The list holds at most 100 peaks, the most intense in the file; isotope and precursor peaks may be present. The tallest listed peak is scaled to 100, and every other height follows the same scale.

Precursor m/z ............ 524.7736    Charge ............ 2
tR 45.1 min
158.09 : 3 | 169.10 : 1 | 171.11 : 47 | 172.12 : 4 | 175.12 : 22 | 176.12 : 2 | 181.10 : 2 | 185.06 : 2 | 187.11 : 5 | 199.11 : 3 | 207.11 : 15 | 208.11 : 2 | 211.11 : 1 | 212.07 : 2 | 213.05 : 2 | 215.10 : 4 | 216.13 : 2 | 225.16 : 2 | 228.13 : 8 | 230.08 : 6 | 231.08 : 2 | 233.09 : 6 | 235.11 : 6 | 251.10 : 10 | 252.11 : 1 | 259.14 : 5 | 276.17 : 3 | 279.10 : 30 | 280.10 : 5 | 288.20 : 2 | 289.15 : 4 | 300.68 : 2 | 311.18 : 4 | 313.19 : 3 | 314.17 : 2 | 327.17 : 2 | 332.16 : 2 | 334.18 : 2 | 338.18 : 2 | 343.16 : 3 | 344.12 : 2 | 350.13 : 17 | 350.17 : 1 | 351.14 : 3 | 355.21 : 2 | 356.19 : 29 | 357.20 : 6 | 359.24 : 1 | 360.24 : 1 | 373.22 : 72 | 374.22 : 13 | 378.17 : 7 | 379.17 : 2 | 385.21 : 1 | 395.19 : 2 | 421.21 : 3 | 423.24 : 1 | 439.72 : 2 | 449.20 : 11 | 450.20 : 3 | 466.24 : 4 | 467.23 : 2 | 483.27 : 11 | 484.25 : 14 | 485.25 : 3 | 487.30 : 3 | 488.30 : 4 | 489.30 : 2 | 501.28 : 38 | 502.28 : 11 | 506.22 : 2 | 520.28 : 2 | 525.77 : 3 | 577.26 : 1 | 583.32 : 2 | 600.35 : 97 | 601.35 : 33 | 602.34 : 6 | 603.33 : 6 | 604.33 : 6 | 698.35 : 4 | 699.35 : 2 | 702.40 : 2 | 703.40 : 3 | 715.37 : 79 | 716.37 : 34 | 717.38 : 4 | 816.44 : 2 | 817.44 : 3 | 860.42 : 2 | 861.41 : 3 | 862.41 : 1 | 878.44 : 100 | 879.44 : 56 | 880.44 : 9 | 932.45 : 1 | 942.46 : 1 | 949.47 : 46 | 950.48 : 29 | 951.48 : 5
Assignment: VAYDVQPTR
Probability correct: 0.99
PTMs: none
Molecular formula: C46H73N13O15
Theoretical neutral mass: 1047.5349 Da
Error: -2.2 ppm
Share of listed intensity explained: 90%
Bonds covered: 8 of 8
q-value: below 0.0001
Protein match: DNA-directed RNA polymerase subunit alpha (rpoA, Q5LW32)
Residues: 182-190
Neutral mass: 1047.533 Da
Fragment annotation:
158.09  y1-17
171.11  b2
172.12  b2 isotope
175.12  y1
176.12  y1 isotope
181.10  int(PT-18)
187.11  int(DV-28)
199.11  int(PT)
207.11  int(AY-28)
215.10  int(DV)
228.13  int(VQ)
235.11  int(AY)
251.10  int(YD-28)
252.11  int(YD-28) isotope
259.14  y2-17
276.17  y2
279.10  int(YD)
280.10  int(YD) isotope
300.68  y5(2+)
327.17  int(QPT)
334.18  b3
343.16  int(DVQ)
350.13  int(AYD)
351.14  int(AYD) isotope
355.21  y3-18
356.19  y3-17
357.20  y3-17 isotope
373.22  y3
374.22  y3 isotope
378.17  int(YDV)
379.17  int(YDV) isotope
421.21  a4
439.72  y7(2+)
449.20  b4
450.20  b4 isotope
483.27  y4-18
484.25  y4-17
485.25  y4-17 isotope
501.28  y4
502.28  y4 isotope
506.22  int(YDVQ)
583.32  y5-17
600.35  y5
601.35  y5 isotope
698.35  y6-17
699.35  y6-17 isotope
715.37  y6
716.37  y6 isotope
717.38  y6 2nd isotope
860.42  y7-18
861.41  y7-17
862.41  y7-17 isotope
878.44  y7
879.44  y7 isotope
880.44  y7 2nd isotope
932.45  y8-17
949.47  y8
950.48  y8 isotope
951.48  y8 2nd isotope

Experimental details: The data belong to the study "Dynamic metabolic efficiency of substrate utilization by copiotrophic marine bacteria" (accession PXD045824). Organisms in this study: Alteromonas macleodii and Ruegeria pomeroyi DSS-3. Conditions of this sample: strain: DSS-3; material: cells; medium: glucose + acetate. The peptides result from digestion with trypsin. The instrument in this experiment was Orbitrap Fusion.